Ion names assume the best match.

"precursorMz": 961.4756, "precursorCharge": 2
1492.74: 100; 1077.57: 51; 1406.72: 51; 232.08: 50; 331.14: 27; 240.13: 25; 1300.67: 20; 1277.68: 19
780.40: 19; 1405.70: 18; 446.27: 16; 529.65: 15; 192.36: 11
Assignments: 232.08 b_2, 331.14 b_3, 446.27 y_4, 1077.57 y_11, 1405.70 y_15, 1492.74 y_16
Hits:
1) AC(+57.02)VVSGAEAGAAVFADAVTR (probable, 90%)
Elemental formula: C81H132N24O28S
Intensity explained: 62%
Bonds covered: 6 of 19
Protein's organism: Trichoplusia ni
Observed mass: 1920.937 Da
Order not fixed by the main ion series: A1-C2, G6-A9, G10-D16, A17-R20

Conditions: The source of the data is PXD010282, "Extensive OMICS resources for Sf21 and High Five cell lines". The study covers Spodoptera frugiperda and Trichoplusia ni. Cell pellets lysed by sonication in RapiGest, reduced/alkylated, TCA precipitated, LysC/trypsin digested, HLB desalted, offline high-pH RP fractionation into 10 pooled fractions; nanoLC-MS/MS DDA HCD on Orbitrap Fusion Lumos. Proteins were subjected to digestion with trypsin. These are deconvoluted peaks, so an ion of higher charge, the precursor included, can appear at its 1+ m/z.